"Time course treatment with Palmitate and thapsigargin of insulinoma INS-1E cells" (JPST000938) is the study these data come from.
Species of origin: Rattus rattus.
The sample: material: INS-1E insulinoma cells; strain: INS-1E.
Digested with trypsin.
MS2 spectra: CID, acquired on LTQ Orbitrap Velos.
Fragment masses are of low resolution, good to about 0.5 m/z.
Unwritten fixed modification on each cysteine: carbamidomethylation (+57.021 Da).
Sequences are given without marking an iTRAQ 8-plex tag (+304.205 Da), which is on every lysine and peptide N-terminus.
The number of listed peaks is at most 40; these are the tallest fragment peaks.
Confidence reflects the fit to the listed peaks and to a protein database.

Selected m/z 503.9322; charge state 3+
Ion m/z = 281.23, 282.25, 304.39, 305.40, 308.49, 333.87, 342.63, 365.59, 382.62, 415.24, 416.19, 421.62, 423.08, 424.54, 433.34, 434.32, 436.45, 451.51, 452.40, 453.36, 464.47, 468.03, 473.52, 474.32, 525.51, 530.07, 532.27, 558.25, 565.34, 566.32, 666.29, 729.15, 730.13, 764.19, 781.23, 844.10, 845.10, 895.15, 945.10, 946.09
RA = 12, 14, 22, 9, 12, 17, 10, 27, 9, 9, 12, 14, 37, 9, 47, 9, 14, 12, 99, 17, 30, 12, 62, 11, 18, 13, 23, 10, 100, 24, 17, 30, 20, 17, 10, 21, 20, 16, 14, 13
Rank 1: FITDNT[Dehydrated]VEER
Match confidence: 0.85
Other candidates: nothing close
Modifications: dehydration on T6 | Molecular formula: C59[13C]7H104N17[15N]O22 | Monoisotopic mass: 1508.7778 Da | Precursor error: -2.0 ppm | Explained intensity: 59% | Bond coverage: 7 of 9 | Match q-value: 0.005 | Protein: SWI/SNF related, matrix associated, actin dependent regulator of chromatin, subfamily a, member 5 (Smarca5, A0A8I5ZQQ5) | Residues: 606-615 | Measured neutral mass: 1508.775 Da
Peak labels:
433.34 y3 +EER
532.27 y4 +V
308.49 y5^2 +T[Dehydrated]
729.15 y6 +N
365.59 y6^2
423.08 y7^2 +D
473.52 y8^2 +T
452.40 b1 +F
565.34 b2 +I
666.29 b3 +T
781.23 b4 +D
416.19 y3-NH3
434.32 y3 13C
453.36 b1 13C
566.32 b2 13C